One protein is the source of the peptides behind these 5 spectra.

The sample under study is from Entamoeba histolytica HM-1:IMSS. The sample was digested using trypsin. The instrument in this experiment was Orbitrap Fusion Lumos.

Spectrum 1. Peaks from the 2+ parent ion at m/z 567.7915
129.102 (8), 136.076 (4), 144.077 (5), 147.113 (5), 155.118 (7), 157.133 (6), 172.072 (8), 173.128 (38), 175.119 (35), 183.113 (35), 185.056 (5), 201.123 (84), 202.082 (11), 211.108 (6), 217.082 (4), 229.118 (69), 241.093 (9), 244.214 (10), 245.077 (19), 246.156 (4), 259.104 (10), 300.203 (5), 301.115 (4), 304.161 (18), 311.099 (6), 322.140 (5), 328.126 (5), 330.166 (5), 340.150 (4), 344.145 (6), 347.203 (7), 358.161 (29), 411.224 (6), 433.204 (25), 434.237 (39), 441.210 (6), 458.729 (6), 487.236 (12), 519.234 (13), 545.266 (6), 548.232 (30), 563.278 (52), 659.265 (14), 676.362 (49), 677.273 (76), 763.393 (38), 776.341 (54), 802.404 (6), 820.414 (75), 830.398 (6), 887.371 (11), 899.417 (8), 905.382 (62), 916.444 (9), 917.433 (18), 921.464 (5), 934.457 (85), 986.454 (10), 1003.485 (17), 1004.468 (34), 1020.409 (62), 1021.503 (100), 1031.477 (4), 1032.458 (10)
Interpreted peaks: 175.119 y1, 246.156 y2, 347.203 y3, 434.237 y4, 563.278 y5, 676.362 y6, 763.393 y7, 820.414 y8, 934.457 y9, 201.123 b2, 545.266 y5-H2O, 802.404 y8-H2O, 916.444 y9-H2O, 917.433 y9-NH3, 458.729 y9-H2O++, 1003.485 y10-H2O, 1004.468 y10-NH3, 183.113 b2-H2O, 441.210 b5-H2O, 173.128 a2, 144.077 internal NG-CO, 172.072 internal NG, 202.082 internal SN, 217.082 internal ES, 241.093 internal SNG-H2O, 259.104 internal SNG, 330.166 internal SLE
Possible peptides: {"ISNGSLESTAR": 0.99}
Likely also present: LDEVEDEER (2+, m/z 567.25): 229.118 b2, 304.161 y2, 358.161 b3, 433.204 y3, 548.232 y4, 677.273 y5, 776.341 y6, 905.382 y7, 1020.409 y8

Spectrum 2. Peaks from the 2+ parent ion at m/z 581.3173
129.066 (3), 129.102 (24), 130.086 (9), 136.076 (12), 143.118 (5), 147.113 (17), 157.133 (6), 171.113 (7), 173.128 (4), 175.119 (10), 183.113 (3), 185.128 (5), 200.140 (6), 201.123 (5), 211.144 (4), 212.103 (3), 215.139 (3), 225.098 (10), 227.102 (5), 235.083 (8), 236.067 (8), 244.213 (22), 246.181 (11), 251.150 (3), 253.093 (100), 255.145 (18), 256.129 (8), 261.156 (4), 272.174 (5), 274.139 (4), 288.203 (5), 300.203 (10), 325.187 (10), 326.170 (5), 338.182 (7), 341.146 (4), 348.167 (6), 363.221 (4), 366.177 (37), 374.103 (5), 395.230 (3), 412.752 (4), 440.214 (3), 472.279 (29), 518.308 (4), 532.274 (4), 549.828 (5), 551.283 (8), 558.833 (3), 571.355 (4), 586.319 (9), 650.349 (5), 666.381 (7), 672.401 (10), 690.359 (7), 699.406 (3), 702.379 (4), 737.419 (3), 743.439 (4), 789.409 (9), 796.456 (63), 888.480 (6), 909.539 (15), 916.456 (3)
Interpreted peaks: 147.113 y1, 246.181 y2, 472.279 y4, 586.319 y5, 699.406 y6, 796.456 y7, 909.539 y8, 253.093 b2, 366.177 b3, 690.359 b6, 916.456 b8, 129.102 y1-H2O, 130.086 y1-NH3, 235.083 b2-H2O, 348.167 b3-H2O, 225.098 a2, 338.182 a3, 211.144 internal LP, 212.103 internal NP, 227.102 internal PE, 251.150 internal HL, 325.187 internal PIN, 326.170 internal PEV, 341.146 internal NPE, 440.214 internal NPEV, 551.283 internal PINPE, 650.349 internal PINPEV
Possible peptides: {"DHLPINPEVK": 0.99}
Likely also present: SSVVSGLGVDNK (2+, m/z 581.31): 261.156 y2, 274.139 b3, 532.274 y5, 702.379 y7, 789.409 y8, 888.480 y9

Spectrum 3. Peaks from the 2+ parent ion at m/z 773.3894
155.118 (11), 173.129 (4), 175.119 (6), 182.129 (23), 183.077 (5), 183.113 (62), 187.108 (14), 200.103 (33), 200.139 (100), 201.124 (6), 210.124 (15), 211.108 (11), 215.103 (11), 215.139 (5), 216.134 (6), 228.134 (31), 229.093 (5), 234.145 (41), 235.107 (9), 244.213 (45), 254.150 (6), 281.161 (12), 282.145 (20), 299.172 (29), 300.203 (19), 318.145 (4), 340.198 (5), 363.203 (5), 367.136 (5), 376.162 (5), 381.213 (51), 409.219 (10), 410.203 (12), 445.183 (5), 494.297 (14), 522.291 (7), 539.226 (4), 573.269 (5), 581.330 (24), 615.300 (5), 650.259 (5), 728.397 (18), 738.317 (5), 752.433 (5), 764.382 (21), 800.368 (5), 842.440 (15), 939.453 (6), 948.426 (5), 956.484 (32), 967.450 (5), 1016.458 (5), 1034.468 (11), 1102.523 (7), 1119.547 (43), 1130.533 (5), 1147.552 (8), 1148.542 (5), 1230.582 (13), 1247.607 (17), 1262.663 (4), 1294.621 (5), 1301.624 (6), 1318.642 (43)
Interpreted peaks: 234.145 y2, 381.213 y3, 494.297 y4, 581.330 y5, 728.397 y6, 842.440 y7, 956.484 y8, 1119.547 y9, 1247.607 y10, 1318.642 y11, 228.134 b2, 299.172 b3, 216.134 y2-H2O, 363.203 y3-H2O, 939.453 y8-NH3, 1102.523 y9-NH3, 1230.582 y10-NH3, 615.300 y10-H2O++, 1301.624 y11-NH3, 210.124 b2-H2O, 211.108 b2-NH3, 281.161 b3-H2O, 282.145 b3-NH3, 409.219 b4-H2O, 410.203 b4-NH3, 573.269 b5-NH3, 800.368 b7-H2O, 948.426 b8-NH3, 1034.468 b9-H2O, 1147.552 b10-H2O, 1148.542 b10-NH3, 1294.621 b11-H2O, 200.139 a2, 764.382 p-H2O++, 173.129 internal SI-CO, 183.113 internal SI-H2O, 200.103 internal AQ, 201.124 internal SI, 229.093 internal NN, 235.107 internal FS, 376.162 internal NNF, 539.226 internal YNNF
Possible peptides: {"QVAQYNNFSIFSK": 0.99}

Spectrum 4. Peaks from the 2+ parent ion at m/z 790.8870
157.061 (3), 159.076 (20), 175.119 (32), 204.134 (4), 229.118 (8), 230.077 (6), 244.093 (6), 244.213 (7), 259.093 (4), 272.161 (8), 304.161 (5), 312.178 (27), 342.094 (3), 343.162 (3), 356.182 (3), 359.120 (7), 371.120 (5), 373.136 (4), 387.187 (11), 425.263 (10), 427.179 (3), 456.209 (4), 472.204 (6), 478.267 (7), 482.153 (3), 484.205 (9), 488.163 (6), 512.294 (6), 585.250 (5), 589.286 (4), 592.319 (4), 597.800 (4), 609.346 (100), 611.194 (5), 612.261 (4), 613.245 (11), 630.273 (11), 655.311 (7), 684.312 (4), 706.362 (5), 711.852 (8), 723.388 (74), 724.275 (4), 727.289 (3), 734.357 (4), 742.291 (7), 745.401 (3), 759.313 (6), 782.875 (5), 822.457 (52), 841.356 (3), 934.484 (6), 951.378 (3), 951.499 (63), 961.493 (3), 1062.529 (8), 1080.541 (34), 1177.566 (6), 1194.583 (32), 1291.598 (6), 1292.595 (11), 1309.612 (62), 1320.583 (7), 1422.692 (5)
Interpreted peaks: 175.119 y1, 312.178 y2, 425.263 y3, 512.294 y4, 609.346 y5, 723.388 y6, 822.457 y7, 951.499 y8, 1080.541 y9, 1194.583 y10, 597.800 y10++, 1309.612 y11, 655.311 y11++, 1422.692 y12, 711.852 y12++, 159.076 b2, 272.161 b3, 387.187 b4, 630.273 b6, 759.313 b7, 592.319 y5-NH3, 706.362 y6-NH3, 1062.529 y9-H2O, 1177.566 y10-NH3, 589.286 y10-NH3++, 1291.598 y11-H2O, 1292.595 y11-NH3, 484.205 b5-NH3, 612.261 b6-H2O, 613.245 b6-NH3, 742.291 b7-NH3, 841.356 b8-NH3, 229.118 internal ID, 230.077 internal DN, 244.093 internal NE, 259.093 internal EE, 343.162 internal IDN, 359.120 internal DNE, 373.136 internal NEE, 472.204 internal IDNE, 488.163 internal DNEE
Possible peptides: {"SAIDNEEVNPSLHR": 0.99}

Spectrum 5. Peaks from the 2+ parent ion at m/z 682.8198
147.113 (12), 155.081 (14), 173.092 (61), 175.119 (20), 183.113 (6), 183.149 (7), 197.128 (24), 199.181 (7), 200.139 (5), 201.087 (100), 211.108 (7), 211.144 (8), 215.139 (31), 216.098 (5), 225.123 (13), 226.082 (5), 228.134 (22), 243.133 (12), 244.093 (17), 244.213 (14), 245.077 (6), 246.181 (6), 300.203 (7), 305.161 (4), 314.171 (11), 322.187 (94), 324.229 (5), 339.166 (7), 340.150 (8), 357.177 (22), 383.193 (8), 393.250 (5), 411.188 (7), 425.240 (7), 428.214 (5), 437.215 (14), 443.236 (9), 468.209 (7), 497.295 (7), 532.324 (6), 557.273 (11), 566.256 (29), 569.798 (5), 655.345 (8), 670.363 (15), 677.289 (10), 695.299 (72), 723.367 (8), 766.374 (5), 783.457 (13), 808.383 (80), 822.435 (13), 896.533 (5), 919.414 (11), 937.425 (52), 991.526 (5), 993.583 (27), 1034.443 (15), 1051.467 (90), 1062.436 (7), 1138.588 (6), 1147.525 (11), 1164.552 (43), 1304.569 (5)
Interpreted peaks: 175.119 y1, 322.187 y2, 437.215 y3, 566.256 y4, 695.299 y5, 808.383 y6, 937.425 y7, 1051.467 y8, 1164.552 y9, 201.087 b2, 314.171 b3, 428.214 b4, 305.161 y2-NH3, 677.289 y5-H2O, 919.414 y7-H2O, 1034.443 y8-NH3, 1147.525 y9-NH3, 411.188 b4-NH3, 173.092 a2, 200.139 internal LN-CO, 215.139 internal EL-CO, 216.098 internal NE-CO, 225.123 internal EL-H2O, 226.082 internal NE-H2O, 228.134 internal LN, 243.133 internal EL, 244.093 internal NE, 245.077 internal ED, 339.166 internal ELN-H2O, 357.177 internal ELN
Possible peptides: {"AELNELEEDFR": 0.99}

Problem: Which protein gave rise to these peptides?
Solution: Antigen (EHI_004370, C4LYQ0).

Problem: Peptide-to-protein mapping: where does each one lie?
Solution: SAIDNEEVNPSLHR (9-22), QVAQYNNFSIFSK (93-105), DHLPINPEVK (136-145), ISNGSLESTAR (146-156), AELNELEEDFR (215-225).

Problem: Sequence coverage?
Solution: 18% of the protein: 59 of 335 residues.